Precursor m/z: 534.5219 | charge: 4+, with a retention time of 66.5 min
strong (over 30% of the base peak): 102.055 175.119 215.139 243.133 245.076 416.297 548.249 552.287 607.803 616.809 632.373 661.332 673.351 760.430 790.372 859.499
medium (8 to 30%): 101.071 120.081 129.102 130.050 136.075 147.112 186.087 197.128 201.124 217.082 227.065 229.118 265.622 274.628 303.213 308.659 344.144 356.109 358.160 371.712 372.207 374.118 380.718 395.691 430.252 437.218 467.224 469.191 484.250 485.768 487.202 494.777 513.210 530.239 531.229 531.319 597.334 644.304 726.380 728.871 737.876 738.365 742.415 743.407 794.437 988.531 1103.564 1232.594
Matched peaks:
175.12	y1 +R
303.21	y2 +K
416.30	y3 +L
531.32	y4 +D
632.37	y5 +T
760.43	y6 +Q
380.72	y6²⁺
859.50	y7 +V
430.25	y7²⁺
988.53	y8 +E
494.78	y8²⁺
1103.56	y9 +D
552.29	y9²⁺
616.81	y10²⁺ +E
673.35	y11²⁺ +L
737.88	y12²⁺ +E
548.25	b5
274.63	b5²⁺
661.33	b6 +L
790.37	b7 +E
395.69	b7²⁺
742.42	y6-H2O
743.41	y6-NH3
371.71	y6-H2O²⁺
372.21	y6-NH3²⁺
485.77	y8-H2O²⁺
607.80	y10-H2O²⁺
728.87	y12-H2O²⁺
484.25	b5-CH4SO
530.24	b5-H2O
265.62	b5-H2O²⁺
597.33	b6-CH4SO
644.30	b6-NH3
726.38	b7-CH4SO
201.12	int. EV-CO
215.14	int. LE-CO
217.08	int. TD
227.07	int. ED-H2O
229.12	int. EV
243.13	int. LE
245.08	int. ED
344.14	int. DEV
356.11	int. EDE-H2O
358.16	int. LED
374.12	int. EDE
487.20	int. ELED
101.07	imm. Q
102.06	imm. E
Leading candidate: KGM(ox)SQLELEDEVQTDLKR
Reliability: 0.99
Next best: -
Chemical formula: C88H151N25O34S
Theoretical neutral mass: 2134.0576 Da
Precursor error: +0.4 ppm
Share of listed intensity explained: 86%
Bond coverage: 13 of 17
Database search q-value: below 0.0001
From protein: Coatomer subunit beta (AXG93_369s1130, A0A176VSJ2)
Residues: 689-706
Species: Marchantia polymorpha
Precursor neutral mass: 2134.058 Da
Stretches of unproven order: K1-Q5

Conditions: The sample derives from Marchantia polymorpha. The sample: run type: fraction series; material: thallus with rhizoids; pooled conditions: Tak-1, Tak-2, Mpfer-1, Mpmri-1; extract: strong cation exchange fractionation; fraction: SCX fraction 8. Proteins were proteolysed with trypsin. Spectra were recorded on Q Exactive Plus using HCD fragmentation.